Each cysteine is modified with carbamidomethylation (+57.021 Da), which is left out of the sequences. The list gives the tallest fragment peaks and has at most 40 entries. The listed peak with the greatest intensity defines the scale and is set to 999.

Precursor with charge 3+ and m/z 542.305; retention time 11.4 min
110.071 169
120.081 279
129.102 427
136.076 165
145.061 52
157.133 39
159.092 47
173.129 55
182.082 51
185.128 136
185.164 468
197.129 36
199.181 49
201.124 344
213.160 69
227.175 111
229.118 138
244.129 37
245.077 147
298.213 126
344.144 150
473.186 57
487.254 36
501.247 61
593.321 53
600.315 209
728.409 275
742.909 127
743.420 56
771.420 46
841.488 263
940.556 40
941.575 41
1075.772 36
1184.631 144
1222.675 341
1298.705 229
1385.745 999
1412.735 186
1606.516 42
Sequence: VLDLDEVIKVYRY, almost certain, 99%
Modifications: none
Chemical formula: C76H121N17O22
Theoretical neutral mass: 1623.8872 Da
Backbone bonds with an ion: 8 of 12
Protein: Aldehyde dehydrogenase X, mitochondrial (Aldh1b1, Q9CZS1)
Residues: 138-150
Peak annotations: {"136.076": "Imm-Y", "182.082": "y1", "185.164": "a2", "213.160": "b2", "344.144": "internal DLD", "473.186": "internal DLDE", "501.247": "y3", "600.315": "y4", "728.409": "y5", "841.488": "y6", "940.556": "y7", "1184.631": "y9", "1412.735": "y11"}

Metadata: Origin (species): Mus musculus. The study asks whether raised plasma GLP-1 and PYY after bariatric surgery come from changes in gut hormone production. Peptides were profiled in stomach, intestinal regions and pancreas of mice after vertical sleeve gastrectomy or sham surgery. Sample conditions: extract: 80% acetonitrile supernatant, HLB solid phase extraction, reduced and alkylated peptides. Measurement was carried out with no protease digestion. Which instrument? Q Exactive.